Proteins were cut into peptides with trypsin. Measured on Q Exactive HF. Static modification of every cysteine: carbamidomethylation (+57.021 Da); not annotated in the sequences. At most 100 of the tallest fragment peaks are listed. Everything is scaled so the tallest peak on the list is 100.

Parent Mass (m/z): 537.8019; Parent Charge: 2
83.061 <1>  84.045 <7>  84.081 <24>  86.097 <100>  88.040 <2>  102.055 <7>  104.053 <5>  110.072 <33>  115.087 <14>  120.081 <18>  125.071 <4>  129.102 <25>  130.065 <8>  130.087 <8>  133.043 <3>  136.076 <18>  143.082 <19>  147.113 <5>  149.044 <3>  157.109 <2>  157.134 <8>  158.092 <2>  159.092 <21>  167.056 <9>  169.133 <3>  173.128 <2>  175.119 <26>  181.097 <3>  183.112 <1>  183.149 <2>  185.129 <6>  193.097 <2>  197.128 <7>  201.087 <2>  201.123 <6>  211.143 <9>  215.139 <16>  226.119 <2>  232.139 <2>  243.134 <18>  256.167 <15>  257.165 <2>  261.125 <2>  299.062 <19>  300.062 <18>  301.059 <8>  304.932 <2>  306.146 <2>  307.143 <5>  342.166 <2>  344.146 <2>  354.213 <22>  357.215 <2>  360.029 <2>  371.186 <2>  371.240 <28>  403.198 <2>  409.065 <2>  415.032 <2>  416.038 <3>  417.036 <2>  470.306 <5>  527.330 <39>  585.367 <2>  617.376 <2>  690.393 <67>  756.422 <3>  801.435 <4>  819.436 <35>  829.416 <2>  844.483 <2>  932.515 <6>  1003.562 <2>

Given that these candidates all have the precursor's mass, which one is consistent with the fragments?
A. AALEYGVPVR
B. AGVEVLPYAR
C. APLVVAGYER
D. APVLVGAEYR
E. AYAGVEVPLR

A, which is AALEYGVPVR. The matched b and y ions number 10 for A, 2 for B, 2 for C, 2 for D and 3 for E.

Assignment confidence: secure, 99%
Ions assigned: immonium E-H2O at 84.05 | immonium L/I at 86.10 | immonium E at 102.06 | a2 at 115.09 | b2-H2O at 125.07 | immonium Y at 136.08 | b2 at 143.08 | y1-H2O at 157.11 | internal AL-CO at 157.13 | y1-NH3 at 158.09 | internal VP-CO at 169.13 | y1 at 175.12 | internal AL at 185.13 | internal VP at 197.13 | internal LE-CO at 215.14 | internal LE at 243.13 | b3 at 256.17 | y3-NH3 at 354.21 | y3 at 371.24 | y4 at 470.31 | y5 at 527.33 | y6 at 690.39 | y7 at 819.44 | y8 at 932.52 | y9 at 1003.56